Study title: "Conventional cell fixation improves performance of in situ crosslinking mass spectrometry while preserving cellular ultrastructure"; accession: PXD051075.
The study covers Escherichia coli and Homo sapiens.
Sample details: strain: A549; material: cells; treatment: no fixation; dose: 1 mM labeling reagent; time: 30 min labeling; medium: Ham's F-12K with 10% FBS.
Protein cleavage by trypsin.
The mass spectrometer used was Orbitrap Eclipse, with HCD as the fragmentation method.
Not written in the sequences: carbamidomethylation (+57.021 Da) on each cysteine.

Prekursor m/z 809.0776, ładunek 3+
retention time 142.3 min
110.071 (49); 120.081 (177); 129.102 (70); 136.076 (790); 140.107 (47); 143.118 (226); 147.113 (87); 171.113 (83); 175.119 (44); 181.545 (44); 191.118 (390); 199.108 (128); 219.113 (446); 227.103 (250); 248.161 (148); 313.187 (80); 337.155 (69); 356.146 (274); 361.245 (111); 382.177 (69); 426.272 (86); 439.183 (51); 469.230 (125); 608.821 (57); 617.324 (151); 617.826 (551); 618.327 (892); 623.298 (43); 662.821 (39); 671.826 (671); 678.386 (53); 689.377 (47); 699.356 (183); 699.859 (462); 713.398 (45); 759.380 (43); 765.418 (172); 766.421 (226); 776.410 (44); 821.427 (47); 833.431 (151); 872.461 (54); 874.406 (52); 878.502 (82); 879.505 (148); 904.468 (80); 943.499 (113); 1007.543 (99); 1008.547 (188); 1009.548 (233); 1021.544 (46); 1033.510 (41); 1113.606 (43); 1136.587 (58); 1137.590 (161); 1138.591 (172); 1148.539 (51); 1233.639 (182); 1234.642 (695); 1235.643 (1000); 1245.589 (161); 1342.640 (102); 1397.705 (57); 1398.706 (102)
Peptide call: K[+56.0262]QIWTLEQPPDEAGSAAVCLR (85%)
Mods: propionylation on K1
Molecular formula: C106H169N29O34S
Calculated mass: 2424.2107 Da
Bonds covered: 12 of 20
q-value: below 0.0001
Protein match: Fascin (FSCN1, Q16658)
Protein's organism: Homo sapiens
Measured neutral mass: 2424.211 Da
Residues whose order the peaks leave open: K1-Q2, W4-T5, L6-Q8, A16-L20
Peak identities: y13++ at 671.826; y12+ at 1245.589; y8+ at 833.431; y13+ at 1342.640; b3+ at 426.272; b2+ at 313.187; y9+ at 904.468; PPDE internal at 439.183; y11+ at 1148.539; y6+ at 689.377; b5+ at 713.398; y1+ at 175.119; y7+ at 776.410; y7-NH3+ at 759.380; y12++ at 623.298; y10+ at 1033.510; y13-H2O++ at 662.821